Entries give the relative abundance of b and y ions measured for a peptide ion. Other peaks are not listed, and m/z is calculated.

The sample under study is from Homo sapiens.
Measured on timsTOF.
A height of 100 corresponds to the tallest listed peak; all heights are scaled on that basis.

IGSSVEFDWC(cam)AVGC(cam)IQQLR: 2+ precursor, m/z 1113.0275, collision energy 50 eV
```
416.262=55.9 <y3>
657.404=53.5 <y5>
720.356=24.1 <b7>
874.456=100.0 <y7>
1021.463=25.9 <b9>
```

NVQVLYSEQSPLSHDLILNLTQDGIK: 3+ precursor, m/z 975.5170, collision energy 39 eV
```
342.177=72.0 <b3>
441.246=61.9 <b4>
554.330=97.5 <b5>
560.304=83.9 <y5>
717.393=46.6 <b6>
888.479=34.7 <y8>
888.996=100.0 <y16++>
933.468=46.6 <b8>
996.542=50.8 <y18++>
1001.563=55.9 <y9>
1061.063=36.5 <y19++>
1104.579=63.6 <y20++>
1148.558=43.2 <b10>
1183.124=51.7 <b21++>
1186.111=50.0 <y21++>
1227.731=50.0 <y11>
1242.653=48.3 <y22++>
1245.611=8.5 <b11>
1292.187=36.5 <y23++>
1342.758=41.5 <y12>
1356.216=73.7 <y24++>
```

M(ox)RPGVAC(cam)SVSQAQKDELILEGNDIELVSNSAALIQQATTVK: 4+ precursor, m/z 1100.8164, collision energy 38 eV
```
304.144=79.3 <b2>
347.229=43.0 <y3>
448.277=64.5 <y4>
519.314=100.0 <y5>
647.372=78.5 <y6>
775.431=58.7 <y7>
888.515=100.0 <y8>
937.448=52.1 <b17++>
993.990=38.0 <b18++>
1001.599=38.0 <y9>
1072.636=98.3 <y10>
1143.564=55.4 <b21++>
1143.673=8.3 <y11>
1230.705=49.6 <y12>
1431.780=43.0 <y14>
1435.705=38.8 <b26++>
```

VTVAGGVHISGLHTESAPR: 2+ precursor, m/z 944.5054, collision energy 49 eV
```
343.209=78.7 <y3>
485.272=55.1 <b6>
660.331=79.8 <y6>
721.399=88.8 <b8>
797.390=100.0 <y7>
834.483=91.0 <b9>
921.515=71.9 <b10>
967.496=10.1 <y9>
1054.528=96.6 <y10>
1091.621=77.5 <b12>
1167.612=58.4 <y11>
1228.680=20.2 <b13>
1304.671=54.0 <y12>
```

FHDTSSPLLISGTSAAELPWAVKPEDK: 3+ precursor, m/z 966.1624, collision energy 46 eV
```
285.135=42.0 <b2>
443.209=55.6 <b8++>
488.235=39.1 <y4>
499.751=76.3 <b9++>
501.209=28.4 <b4>
535.287=66.8 <y9++>
588.241=24.9 <b5>
591.830=100.0 <y10++>
599.809=31.4 <b11++>
616.330=36.1 <y5>
656.351=71.0 <y11++>
675.273=28.4 <b6>
678.843=86.4 <b13++>
715.398=42.0 <y6>
727.388=40.2 <y13++>
757.878=26.6 <b15++>
770.904=37.3 <y14++>
857.918=36.7 <b17++>
885.410=89.9 <b8>
893.455=59.8 <y17++>
914.460=31.4 <b18++>
949.997=69.2 <y18++>
972.515=5.3 <y8>
998.494=29.0 <b9>
1069.568=43.8 <y9>
1111.578=61.5 <b10>
1111.607=21.9 <y21++>
1155.123=37.9 <y22++>
1182.652=20.7 <y10>
1306.676=36.1 <y25++>
1311.694=16.6 <y11>
1453.769=23.7 <y13>
```

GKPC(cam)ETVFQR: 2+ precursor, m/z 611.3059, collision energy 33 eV
```
450.246=7.2 <y3>
549.314=100.0 <y4>
650.362=34.7 <y5>
772.366=37.7 <b7>
779.405=75.4 <y6>
919.434=16.8 <b8>
939.435=21.0 <y7>
1036.488=52.1 <y8>
```

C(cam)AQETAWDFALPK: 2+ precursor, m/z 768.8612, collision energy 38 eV
```
232.075=78.1 <b2>
360.134=100.0 <b3>
661.261=26.6 <b6>
690.382=61.7 <y6>
847.340=42.2 <b7>
876.461=24.2 <y7>
947.499=48.4 <y8>
962.367=10.9 <b8>
1048.546=23.4 <y9>
1109.436=62.5 <b9>
1177.589=26.6 <y10>
```

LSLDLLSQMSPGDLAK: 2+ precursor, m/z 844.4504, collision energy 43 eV
```
429.234=68.0 <b4>
542.318=100.0 <b5>
600.335=32.8 <y6>
687.367=35.9 <y7>
818.408=54.7 <y8>
1033.498=33.6 <y10>
1146.582=37.5 <y11>
```

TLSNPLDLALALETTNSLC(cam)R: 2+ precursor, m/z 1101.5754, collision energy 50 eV
```
750.356=86.5 <y6>
854.462=14.6 <b8>
925.499=100.0 <b9>
980.447=33.7 <y8>
1038.583=38.2 <b10>
1093.531=83.2 <y9>
1164.568=79.8 <y10>
1277.652=11.2 <y11>
1348.689=28.1 <y12>
1351.747=15.7 <b13>
```

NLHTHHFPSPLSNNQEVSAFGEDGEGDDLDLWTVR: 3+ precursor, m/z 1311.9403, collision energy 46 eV
```
603.300=64.1 <b5>
674.398=41.6 <y5>
887.427=60.7 <b7>
927.438=84.3 <b16++>
1132.563=100.0 <y9>
1280.086=70.8 <b23++>
```

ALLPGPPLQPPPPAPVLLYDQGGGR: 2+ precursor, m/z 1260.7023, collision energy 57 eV
```
298.213=100.0 <b3>
395.265=78.0 <b4>
752.332=49.0 <y7>
759.476=70.0 <b8>
865.416=45.0 <y8>
887.535=65.0 <b9>
984.588=83.0 <b10>
1081.641=42.0 <b11>
1536.817=84.0 <y15>
1633.870=31.0 <y16>
```

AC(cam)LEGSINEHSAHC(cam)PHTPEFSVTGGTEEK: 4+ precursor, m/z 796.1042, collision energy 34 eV
```
232.075=69.6 <b2>
345.159=100.0 <b3>
361.172=60.8 <y7++>
474.202=10.8 <b4>
506.246=72.6 <y4>
592.278=76.5 <y11++>
620.289=73.5 <y6>
640.804=100.0 <y12++>
721.336=63.7 <y7>
888.399=25.5 <y16++>
900.881=88.2 <b16++>
907.437=90.2 <y9>
1035.963=59.8 <y19++>
1111.484=38.2 <b10>
1282.577=38.2 <y23++>
```

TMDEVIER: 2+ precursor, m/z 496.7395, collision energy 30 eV
```
417.246=63.8 <y3>
477.165=11.6 <b4>
516.314=100.0 <y4>
576.233=9.7 <b5>
760.384=17.4 <y6>
891.424=62.1 <y7>
```